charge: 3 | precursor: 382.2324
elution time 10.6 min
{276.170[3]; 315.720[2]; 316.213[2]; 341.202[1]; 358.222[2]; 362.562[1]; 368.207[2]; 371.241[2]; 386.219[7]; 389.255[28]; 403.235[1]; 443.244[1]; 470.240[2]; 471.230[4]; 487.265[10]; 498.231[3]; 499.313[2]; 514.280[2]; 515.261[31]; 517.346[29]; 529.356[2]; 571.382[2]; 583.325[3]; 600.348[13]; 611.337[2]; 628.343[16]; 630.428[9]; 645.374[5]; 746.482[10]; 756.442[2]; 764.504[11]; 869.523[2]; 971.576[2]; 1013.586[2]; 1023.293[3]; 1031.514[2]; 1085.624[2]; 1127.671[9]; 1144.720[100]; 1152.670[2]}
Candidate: RQTELKLTR
Est. probability: 99%
Monoisotopic mass: 1143.6724 Da
Bond coverage: 5 of 8
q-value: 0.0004
Neutral mass: 1143.675 Da
Annotation: 515.261 = b4 | 517.346 = y4 | 389.255 = y3 | 628.343 = b5 | 600.348 = a5 | 487.265 = a4 | 630.428 = y5 | 386.219 = b3 | 276.170 = y2 | 498.231 = b4-NH3 | 358.222 = a3 | 869.523 = b7 | 756.442 = b6 | 971.576 = y8-NH3 | 315.720 = y5(2+) | 368.207 = b3-H2O | 371.241 = y3-H2O

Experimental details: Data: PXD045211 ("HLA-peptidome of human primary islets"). Source organism: Homo sapiens. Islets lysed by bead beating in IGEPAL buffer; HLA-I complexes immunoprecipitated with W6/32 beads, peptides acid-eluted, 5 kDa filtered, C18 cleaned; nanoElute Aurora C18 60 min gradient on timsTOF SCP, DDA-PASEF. Recorded for this sample: material: pancreatic islets; clinical group: non-diabetic donor; treatment: none (untreated); extract: HLA class I-bound peptides (W6/32 immunoprecipitation). Undigested sample; no protease applied. The data come from timsTOF SCP.